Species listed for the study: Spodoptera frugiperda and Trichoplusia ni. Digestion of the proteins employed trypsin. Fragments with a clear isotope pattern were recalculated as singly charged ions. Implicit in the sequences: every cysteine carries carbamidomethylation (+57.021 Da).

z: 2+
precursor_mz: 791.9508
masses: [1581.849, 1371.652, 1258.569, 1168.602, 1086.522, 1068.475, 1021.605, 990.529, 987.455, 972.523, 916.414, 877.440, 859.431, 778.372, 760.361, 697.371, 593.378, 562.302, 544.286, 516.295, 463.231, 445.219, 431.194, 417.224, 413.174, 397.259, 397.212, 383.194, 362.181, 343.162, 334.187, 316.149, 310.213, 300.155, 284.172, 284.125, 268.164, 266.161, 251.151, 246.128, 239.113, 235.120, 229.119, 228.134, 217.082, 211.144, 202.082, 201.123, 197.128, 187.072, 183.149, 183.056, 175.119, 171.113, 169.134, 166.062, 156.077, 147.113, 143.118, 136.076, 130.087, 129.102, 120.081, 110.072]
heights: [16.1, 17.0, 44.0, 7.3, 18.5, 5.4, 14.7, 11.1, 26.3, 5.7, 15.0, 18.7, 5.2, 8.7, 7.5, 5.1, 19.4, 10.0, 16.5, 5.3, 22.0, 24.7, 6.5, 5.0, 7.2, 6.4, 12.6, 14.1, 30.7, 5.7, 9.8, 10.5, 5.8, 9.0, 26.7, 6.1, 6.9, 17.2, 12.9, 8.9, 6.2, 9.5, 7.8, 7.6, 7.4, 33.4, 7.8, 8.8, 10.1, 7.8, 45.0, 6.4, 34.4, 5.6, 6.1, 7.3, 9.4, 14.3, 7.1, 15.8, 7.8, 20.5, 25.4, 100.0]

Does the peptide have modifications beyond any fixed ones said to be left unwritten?
Yes, cyclisation to pyroglutamate on the N-terminus.

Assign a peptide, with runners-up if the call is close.
[Gln->pyro-Glu]-QLHTVSEVLPVIHK (prob. 0.99)

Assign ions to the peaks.
110.072 is imm. H; 362.181 is b3; 284.172 is y2; 445.219 is b4-H2O; 463.231 is b4; 129.102 is y1-H2O; 593.378 is y5; 877.440 is b8; 266.161 is y2-H2O; 544.286 is b10(2+); 1021.605 is y9; 147.113 is y1; 990.529 is b9; 316.149 is int. VSE; 197.128 is a2; 562.302 is b5; 334.187 is a3; 778.372 is b7; 130.087 is y1-NH3; 760.361 is b7-H2O; 397.259 is y3; 310.213 is int. VLP; 972.523 is b9-H2O; 859.431 is b8-H2O

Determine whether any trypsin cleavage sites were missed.
There are none.

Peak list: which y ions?
y1, y2, y3, y5 and y9.